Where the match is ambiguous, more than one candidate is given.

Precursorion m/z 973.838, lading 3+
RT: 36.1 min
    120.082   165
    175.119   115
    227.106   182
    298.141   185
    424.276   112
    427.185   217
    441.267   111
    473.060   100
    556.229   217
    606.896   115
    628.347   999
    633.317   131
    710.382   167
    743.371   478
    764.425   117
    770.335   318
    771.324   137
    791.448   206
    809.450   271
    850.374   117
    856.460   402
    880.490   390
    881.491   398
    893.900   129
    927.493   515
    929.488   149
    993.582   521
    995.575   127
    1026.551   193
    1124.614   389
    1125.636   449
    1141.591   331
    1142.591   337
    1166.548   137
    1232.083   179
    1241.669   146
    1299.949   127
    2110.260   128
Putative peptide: IHTSAVTVAIMPEAEEVDVAIDPNELR, 0.90
Intensity explained: 69% | Backbone bonds with an ion: 12 of 26 | From protein: Peptide chain release factor 1 (prfA, A0A4P6HP45) | Residues: 194-220 | Measured neutral mass: 2918.492 Da | Order taken from the database: I1-T7, P12-V17, P23-L26
Explained peaks:
y(1)	175.12
int. PE	227.11
int. PEA	298.14
int. PEAE	427.19
int. PEAEE	556.23
y(5)	628.35
b(7)	710.38
y(6)	743.37
b(8)-H2O	791.45
b(8)	809.45
y(7)	856.46
b(9)	880.49
b(9) isotope	881.49
y(8)	927.49
b(10)	993.58
y(9)	1026.55
b(11)	1124.61
y(10)	1141.59
y(10) isotope	1142.59

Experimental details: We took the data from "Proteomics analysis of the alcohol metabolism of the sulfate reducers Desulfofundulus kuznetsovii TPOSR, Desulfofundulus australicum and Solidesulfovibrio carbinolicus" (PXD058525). Proteins were digested with trypsin. The spectra come from Orbitrap Exploris 480, and fragmentation was by HCD.